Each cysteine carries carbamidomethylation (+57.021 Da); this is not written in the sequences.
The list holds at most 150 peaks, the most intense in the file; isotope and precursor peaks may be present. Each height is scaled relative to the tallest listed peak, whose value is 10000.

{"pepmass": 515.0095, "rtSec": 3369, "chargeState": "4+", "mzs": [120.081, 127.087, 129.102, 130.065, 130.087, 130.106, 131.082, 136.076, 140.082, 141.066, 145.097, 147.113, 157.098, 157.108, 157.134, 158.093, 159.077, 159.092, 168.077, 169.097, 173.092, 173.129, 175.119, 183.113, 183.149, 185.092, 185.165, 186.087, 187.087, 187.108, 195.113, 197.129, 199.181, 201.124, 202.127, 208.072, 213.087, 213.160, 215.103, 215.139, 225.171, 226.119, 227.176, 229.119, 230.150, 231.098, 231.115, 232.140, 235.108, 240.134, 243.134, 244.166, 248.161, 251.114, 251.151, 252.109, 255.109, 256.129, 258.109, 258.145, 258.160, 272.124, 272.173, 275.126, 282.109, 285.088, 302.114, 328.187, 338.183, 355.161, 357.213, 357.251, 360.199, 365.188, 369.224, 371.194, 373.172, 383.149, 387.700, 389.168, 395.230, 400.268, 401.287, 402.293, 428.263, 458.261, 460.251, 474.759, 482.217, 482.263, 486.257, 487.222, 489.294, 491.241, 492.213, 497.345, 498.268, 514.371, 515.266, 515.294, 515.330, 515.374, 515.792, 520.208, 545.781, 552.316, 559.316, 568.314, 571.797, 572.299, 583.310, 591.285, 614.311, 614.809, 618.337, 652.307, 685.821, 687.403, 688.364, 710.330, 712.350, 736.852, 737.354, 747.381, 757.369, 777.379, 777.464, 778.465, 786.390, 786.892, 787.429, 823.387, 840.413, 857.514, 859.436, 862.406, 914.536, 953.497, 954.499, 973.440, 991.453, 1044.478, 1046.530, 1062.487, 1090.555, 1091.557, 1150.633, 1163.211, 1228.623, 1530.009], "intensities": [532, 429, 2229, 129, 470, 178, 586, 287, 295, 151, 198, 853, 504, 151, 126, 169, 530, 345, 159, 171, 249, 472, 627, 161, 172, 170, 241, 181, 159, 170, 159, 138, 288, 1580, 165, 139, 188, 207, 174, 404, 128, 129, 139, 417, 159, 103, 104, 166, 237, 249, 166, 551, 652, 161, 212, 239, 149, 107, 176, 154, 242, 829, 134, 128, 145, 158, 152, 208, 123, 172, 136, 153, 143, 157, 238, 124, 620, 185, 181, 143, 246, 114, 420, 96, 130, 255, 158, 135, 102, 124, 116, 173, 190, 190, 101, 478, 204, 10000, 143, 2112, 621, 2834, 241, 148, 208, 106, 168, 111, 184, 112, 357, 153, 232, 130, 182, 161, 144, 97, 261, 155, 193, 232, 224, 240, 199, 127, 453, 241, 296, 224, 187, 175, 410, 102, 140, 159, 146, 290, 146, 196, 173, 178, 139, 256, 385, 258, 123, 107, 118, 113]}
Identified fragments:
* 147.113 = y1 +K
* 248.161 = y2 +T
* 395.230 = y3 +F
* 482.263 = y4 +S
* 583.310 = y5 +T
* 712.350 = y6 +E
* 840.413 = y7 +Q
* 953.497 = y8 +L
* 1090.555 = y9 +H
* 545.781 = y9^2
* 614.311 = y10^2 +H
* 736.852 = y12^2 +MN
* 786.390 = y13^2 +V
* 159.077 = b2 +TG
* 258.145 = b3 +V
* 373.172 = b4 +D
* 486.257 = b5 +I
* 129.102 = y1-18
* 130.087 = y1-17
* 823.387 = y7-17
* 777.379 = y13-18^2
* 141.066 = b2-18
* 240.134 = b3-18
* 355.161 = b4-18
* 131.082 = a2
* 230.150 = a3
* 458.261 = a5
* 272.124 = int. GVD
* 328.187 = int. VDI
* 371.194 = int. LQE
* 383.149 = int. MNH
* 389.168 = int. NHH
* 482.217 = int. VMNH
* 520.208 = int. MNHH
* 120.081 = imm. F
* 130.106 = y1-18 isotope
* 614.809 = y10^2 isotope
* 737.354 = y12^2 isotope
* 786.892 = y13^2 isotope
* 954.499 = y8 isotope
* 1091.557 = y9 isotope
What it could be:
- TGVDIVMNHHLQETSFTK (99%)
Calculated monoisotopic mass: 2056.0048 Da
Backbone bonds with an ion: 15 of 17
Protein: Translationally-controlled tumor protein (TPT1, P13693)
Position in protein: 68-85
Measured neutral mass: 2056.009 Da

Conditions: The sample under study is from Homo sapiens. The fragments were produced by HCD.